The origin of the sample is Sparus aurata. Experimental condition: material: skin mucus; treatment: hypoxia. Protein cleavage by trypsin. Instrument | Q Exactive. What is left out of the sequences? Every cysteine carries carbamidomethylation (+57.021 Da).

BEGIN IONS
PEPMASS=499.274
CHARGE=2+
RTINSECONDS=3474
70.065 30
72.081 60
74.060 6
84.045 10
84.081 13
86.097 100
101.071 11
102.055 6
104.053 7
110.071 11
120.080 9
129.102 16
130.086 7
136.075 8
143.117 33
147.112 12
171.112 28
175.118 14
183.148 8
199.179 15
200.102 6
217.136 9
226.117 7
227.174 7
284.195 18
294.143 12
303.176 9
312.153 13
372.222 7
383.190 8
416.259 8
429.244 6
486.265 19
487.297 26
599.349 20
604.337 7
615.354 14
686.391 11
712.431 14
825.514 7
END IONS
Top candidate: [Gln->pyro-Glu]-QTVAQAIQR
Match confidence: 99%
PTMs: cyclisation to pyroglutamate on the N-terminus
Chemical formula: C42H72N14O14
Monoisotopic mass: 996.5352 Da
Explained intensity: 58%
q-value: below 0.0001
Protein match: Envoplakin-like (LOC115575925, A0A671TZM8)
Location: 531-539
Organism: Sparus aurata
Measured neutral mass: 996.533 Da
Fragment ions:
| m/z | ion |
|---|---|
| 72.081 | imm. V |
| 74.060 | imm. T |
| 84.045 | a(1) |
| 86.097 | imm. L/I |
| 101.071 | imm. Q |
| 143.117 | int(VA-CO) |
| 171.112 | int(VA) |
| 175.118 | y(1) |
| 200.102 | int(AQ) |
| 294.143 | b(3)-H2O |
| 303.176 | y(2) |
| 312.153 | b(3) |
| 383.190 | b(4) |
| 416.259 | y(3) |
| 487.297 | y(4) |
| 615.354 | y(5) |
| 686.391 | y(6) |